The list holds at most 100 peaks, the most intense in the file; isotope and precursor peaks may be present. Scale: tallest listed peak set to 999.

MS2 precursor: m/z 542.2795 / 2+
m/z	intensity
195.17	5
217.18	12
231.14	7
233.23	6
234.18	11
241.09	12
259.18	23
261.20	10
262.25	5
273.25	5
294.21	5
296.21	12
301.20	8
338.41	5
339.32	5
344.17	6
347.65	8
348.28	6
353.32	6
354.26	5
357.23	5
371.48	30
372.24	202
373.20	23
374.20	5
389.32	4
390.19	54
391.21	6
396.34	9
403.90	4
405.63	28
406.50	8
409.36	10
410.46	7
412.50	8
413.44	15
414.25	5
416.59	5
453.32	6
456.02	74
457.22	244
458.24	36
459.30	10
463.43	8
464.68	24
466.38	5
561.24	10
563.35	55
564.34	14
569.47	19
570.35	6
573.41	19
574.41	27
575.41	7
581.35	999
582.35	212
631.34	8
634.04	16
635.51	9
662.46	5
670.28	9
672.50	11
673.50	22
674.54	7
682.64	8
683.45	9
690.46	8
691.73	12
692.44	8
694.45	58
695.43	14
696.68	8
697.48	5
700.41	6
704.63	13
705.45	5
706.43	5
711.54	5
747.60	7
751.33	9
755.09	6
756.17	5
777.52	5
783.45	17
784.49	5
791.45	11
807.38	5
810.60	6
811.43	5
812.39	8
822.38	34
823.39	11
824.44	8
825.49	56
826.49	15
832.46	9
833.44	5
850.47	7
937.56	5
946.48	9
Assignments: y5 581.35, y6 +I 694.45, y7 +M 825.49, b2 +EE 259.18, b3 +M 390.19, y5-H2O 563.35, b3-H2O 372.24, a7 822.38, b3-H2O isotope 373.20, b3 isotope 391.21, y5-H2O isotope 564.34, y7 isotope 826.49
Possible sequences:
1) EEMIPLHSK, probability 99%
Chemical formula: C47H78N12O15S
Calculated monoisotopic mass: 1082.5430 Da
Share of listed intensity explained: 54%
Bonds covered: 3 of 8
Neutral mass: 1082.544 Da
Order not shown by the fragments: P5-K9

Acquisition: Sample details: organism: Bdellovibrio bacteriovorus; material: cells; extract: sucrose gradient top fraction (soluble cytosolic proteins); method: LTQ Orbitrap Velos, CID, 120 min stepped gradient. The proteins underwent trypsin digestion. Fragmentation | CID. Low-resolution MS/MS; allow 0.5 m/z on fragment masses.